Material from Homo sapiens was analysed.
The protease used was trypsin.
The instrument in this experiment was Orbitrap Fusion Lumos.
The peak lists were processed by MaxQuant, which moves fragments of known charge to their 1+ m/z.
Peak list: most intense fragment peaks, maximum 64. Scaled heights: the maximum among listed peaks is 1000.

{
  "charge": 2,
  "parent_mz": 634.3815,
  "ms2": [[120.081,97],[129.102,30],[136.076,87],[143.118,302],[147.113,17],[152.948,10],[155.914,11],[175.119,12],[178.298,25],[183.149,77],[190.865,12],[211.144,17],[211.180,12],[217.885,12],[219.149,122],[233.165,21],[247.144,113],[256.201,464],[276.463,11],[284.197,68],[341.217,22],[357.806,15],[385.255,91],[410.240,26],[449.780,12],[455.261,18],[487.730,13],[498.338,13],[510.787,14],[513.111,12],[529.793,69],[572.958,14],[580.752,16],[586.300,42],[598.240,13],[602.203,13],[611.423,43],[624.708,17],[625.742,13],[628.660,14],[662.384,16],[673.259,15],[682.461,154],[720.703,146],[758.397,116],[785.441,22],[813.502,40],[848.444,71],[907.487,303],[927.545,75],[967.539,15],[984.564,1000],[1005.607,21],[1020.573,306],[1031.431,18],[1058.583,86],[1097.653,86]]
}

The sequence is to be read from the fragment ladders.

Neutral precursor mass: 1266.748 Da, from m/z 634.3815 at charge 2+.

y ions read from the C-terminal end; the starting point is water plus a proton (19.018):
y1 175.119: +156.101 = R
y3 385.255: +210.136 = a mass that would fit L/I + P
y4 498.338: +113.083 = L/I
y5 611.423: +113.085 = L/I
y6 682.461: +71.038 = A
y7 813.502: +131.041 = M
y8 927.545: +114.043 = N
y9 984.564: +57.019 = G
y10 1097.653: +113.089 = L/I
From the final y ion to the whole peptide (MH+): 170.10 = L/I with the terminal +57.02

Reading from the N-terminal end, the b series starts at a proton (1.007):
b? 284.197: +283.190 = an unread stretch
b? 341.217: +57.020 = G
b? 455.261: +114.044 = N
b? 586.300: +131.039 = M

Result: [Carbamidomethyl]-LLGNMALL[210.136]R, incomplete where a mass is shown. Mass does not tell L from I, so L stands for either.

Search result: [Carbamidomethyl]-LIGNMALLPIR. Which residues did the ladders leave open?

PI weighs 210.137, for the gap of 210.136.
Whole peptide: calculated 1266.748 Da, measured 1266.748.

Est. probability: 85%
Peak identities:
143.118,a1
175.119,y1
183.149,internal LP-CO
211.144,internal LP
256.201,a2
284.197,b2
341.217,b3
385.255,y3
455.261,b4
498.338,y4
586.300,b5
611.423,y5
682.461,y6
813.502,y7
927.545,y8
967.539,y9-NH3
984.564,y9
1097.653,y10